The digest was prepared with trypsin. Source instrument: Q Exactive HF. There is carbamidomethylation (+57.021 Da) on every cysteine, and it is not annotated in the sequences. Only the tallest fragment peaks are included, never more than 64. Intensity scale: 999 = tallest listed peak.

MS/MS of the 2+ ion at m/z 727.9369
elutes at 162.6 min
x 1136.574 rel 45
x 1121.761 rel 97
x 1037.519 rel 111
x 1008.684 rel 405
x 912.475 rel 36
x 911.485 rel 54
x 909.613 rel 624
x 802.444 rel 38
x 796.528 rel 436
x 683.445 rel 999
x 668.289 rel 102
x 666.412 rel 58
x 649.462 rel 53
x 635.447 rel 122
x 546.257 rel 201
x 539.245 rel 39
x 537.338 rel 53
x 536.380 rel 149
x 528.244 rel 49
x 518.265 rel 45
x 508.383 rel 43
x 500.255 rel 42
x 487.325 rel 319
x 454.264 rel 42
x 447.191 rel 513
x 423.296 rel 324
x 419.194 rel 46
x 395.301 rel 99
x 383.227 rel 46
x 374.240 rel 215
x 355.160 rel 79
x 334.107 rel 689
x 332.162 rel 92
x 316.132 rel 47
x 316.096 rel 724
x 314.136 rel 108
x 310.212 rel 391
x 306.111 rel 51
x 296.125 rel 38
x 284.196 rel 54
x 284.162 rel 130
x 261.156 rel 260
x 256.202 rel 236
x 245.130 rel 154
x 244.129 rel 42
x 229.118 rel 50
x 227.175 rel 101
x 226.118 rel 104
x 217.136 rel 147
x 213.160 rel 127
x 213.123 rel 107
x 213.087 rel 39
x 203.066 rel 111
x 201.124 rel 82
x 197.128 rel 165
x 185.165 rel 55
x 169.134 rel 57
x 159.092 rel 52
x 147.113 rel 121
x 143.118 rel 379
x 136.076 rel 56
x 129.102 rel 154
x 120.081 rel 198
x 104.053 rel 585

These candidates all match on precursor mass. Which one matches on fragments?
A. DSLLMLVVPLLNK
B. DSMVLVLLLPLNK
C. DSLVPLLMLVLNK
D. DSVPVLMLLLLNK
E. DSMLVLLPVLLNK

Which one? E, DSMLVLLPVLLNK.

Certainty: 99%
Ion assignments:
104.053 immonium M
129.102 y1-H2O
147.113 y1
169.134 internal PV-CO
185.165 internal LV-CO
197.128 internal PV
203.066 b2
213.160 internal LV
217.136 internal ML-CO
227.175 internal LL
244.129 y2-NH3
245.130 internal ML
261.156 y2
306.111 a3
310.212 internal LPV
316.096 b3-H2O
332.162 internal SML
334.107 b3
374.240 y3
419.194 a4
423.296 internal VLLP
447.191 b4
487.325 y4
518.265 a5
528.244 b5-H2O
537.338 internal PVLLN
546.257 b5
666.412 y6-NH3
683.445 y6
796.528 y7
909.613 y8
1008.684 y9
1121.761 y10